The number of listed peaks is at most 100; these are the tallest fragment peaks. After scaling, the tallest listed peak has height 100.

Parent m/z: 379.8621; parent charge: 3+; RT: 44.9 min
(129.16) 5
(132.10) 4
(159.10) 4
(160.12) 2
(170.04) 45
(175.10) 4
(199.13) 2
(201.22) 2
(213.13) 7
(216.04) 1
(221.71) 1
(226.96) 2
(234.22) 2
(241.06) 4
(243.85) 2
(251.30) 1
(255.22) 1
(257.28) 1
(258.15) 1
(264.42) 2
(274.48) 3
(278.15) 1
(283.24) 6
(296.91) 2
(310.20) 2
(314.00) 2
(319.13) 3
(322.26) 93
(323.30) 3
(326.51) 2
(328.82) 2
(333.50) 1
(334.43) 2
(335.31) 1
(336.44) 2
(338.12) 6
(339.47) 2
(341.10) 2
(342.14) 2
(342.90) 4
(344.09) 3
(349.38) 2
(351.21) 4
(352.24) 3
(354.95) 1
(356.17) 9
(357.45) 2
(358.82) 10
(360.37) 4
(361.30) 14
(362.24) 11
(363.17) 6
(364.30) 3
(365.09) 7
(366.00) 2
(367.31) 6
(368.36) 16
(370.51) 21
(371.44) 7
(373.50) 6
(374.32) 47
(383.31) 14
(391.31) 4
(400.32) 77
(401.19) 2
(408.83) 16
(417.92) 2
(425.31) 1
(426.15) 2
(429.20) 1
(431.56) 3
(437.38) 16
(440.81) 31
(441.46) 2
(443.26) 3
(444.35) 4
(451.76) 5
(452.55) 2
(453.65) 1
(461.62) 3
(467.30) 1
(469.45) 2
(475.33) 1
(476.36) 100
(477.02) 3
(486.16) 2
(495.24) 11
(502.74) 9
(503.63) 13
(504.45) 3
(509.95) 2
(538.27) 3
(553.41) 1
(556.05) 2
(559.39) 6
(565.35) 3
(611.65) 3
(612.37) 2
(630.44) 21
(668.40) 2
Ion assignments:
mz,ion
322.26,y2
437.38,y3
565.35,y4
383.31,y6++
440.81,y7++
476.36,y8++
408.83,b7++
374.32,p-H2O+++
Suggested sequence: WADSIKDFR
Certainty: near certain
Other possibilities: nothing close
Modifications: none; Formula: C52H76N14O15; Monoisotopic mass: 1136.5615 Da; Error: +2.6 ppm; Intensity explained: 40%; Measured neutral mass: 1136.564 Da

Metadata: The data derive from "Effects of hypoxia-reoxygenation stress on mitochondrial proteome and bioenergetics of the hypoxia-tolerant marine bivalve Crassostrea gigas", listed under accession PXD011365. The sample was sourced from Magallana gigas. The sample: material: gill mitochondria. The sample was digested using trypsin. For these spectra the fragmentation method was CID. Expect fragment mass errors of up to 0.5 m/z.